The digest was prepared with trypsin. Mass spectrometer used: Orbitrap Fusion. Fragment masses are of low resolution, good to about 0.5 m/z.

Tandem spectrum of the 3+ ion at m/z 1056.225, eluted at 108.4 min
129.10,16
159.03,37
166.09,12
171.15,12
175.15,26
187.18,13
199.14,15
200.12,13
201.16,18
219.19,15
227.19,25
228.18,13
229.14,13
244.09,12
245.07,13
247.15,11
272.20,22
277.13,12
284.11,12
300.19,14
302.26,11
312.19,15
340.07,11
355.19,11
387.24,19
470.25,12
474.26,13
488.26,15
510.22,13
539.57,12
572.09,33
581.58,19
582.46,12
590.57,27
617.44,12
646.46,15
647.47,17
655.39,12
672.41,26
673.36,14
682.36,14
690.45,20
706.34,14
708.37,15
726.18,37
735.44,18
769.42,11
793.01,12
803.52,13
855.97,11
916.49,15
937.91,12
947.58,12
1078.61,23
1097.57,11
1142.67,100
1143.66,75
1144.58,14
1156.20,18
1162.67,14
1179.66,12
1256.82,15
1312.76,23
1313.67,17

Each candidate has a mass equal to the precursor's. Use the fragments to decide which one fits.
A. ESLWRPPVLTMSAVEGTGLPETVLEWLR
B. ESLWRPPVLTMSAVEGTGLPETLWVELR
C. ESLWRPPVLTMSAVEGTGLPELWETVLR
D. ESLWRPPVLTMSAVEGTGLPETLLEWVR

C
The number of matched b and y ions is 15 for A, 13 for B, 18 for C and 13 for D.

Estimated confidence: very high
Explained peaks: 159.03: imm(W), 175.15: y1, 199.14: b2-18, 302.26: a3, 312.19: b3-18, 387.24: y3, 488.26: y4 or a4, 572.09: y9^2+, 590.57: b10^2+, 617.44: y5, 655.39: b5-17, 672.41: b5, 673.36: b5 iso1, 769.42: b6, 803.52: y6, 916.49: y7, 947.58: b8-18 or b18-18^2+, 1078.61: b9, 1142.67: y9, 1143.66: y9 iso1, 1162.67: b10-17, 1179.66: b10, 1312.76: y11, 1313.67: y11 iso1